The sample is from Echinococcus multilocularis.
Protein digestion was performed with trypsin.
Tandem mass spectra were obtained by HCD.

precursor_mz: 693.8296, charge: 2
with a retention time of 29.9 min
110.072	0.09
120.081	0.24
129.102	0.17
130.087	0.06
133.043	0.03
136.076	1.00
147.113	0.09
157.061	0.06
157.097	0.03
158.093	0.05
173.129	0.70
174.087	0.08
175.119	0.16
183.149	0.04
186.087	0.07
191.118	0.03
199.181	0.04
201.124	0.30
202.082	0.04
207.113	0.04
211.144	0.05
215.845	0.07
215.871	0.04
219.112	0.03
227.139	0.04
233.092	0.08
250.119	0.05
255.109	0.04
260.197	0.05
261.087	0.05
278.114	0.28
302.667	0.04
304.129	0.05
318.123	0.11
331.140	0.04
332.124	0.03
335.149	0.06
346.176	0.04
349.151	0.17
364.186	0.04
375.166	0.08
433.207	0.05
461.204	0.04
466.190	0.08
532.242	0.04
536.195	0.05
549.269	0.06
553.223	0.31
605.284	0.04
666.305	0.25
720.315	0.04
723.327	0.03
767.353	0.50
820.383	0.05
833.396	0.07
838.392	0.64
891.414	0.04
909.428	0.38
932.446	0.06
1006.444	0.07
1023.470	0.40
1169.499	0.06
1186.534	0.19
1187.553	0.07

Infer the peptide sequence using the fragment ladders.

For the precursor at m/z 693.8296 in charge state 2+, the neutral mass is 1385.645 Da.

Reading from the C-terminal end, the y series starts at water plus a proton (19.018):
y1 175.119: +156.101 = R
y2 335.149: +160.030 = C(+57.02)
y3 466.190: +131.041 = M
y4 553.223: +87.033 = S
y5 666.305: +113.082 = L/I
y6 767.353: +101.048 = T
y7 838.392: +71.039 = A
y8 909.428: +71.036 = A
y9 1023.470: +114.042 = N
y10 1186.534: +163.064 = Y
The last y ion falls 200.12 short of MH+, which corresponds to perhaps L/I + S, or T + V (order unknown)

Beginning at a proton (1.007), read the b ions from the N-terminus:
b2 201.124: +200.117 = perhaps L/I + S, or T + V (order unknown)
b3 364.186: +163.062 = Y
b5 549.269: +185.083 = perhaps A + N, or G + Q (order unknown)

So far the sequence reads [200.117]YNAATLSMC[+57.0215]R, with masses in place of the unread parts. L stands for leucine or isoleucine, which have the same mass.

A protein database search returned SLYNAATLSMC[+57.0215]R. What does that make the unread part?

200.117 Da is SL, whose residues add up to 200.116.
Total: 1385.643 Da calculated, 1385.645 Da from the precursor.

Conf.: 99%
Labelled peaks:
133.043,imm C(cam)
136.076,imm Y
158.093,y1-NH3
173.129,a2
175.119,y1
186.087,int NA
201.124,b2
250.119,int YN-CO
278.114,int YN
318.123,y2-NH3
335.149,y2
346.176,b3-H2O
349.151,int YNA
364.186,b3
461.204,b4-NH3
466.190,y3
532.242,b5-NH3
536.195,y4-NH3
549.269,b5
553.223,y4
666.305,y5
767.353,y6
820.383,y7-H2O
838.392,y7
891.414,y8-H2O
909.428,y8
1006.444,y9-NH3
1023.470,y9
1169.499,y10-NH3
1186.534,y10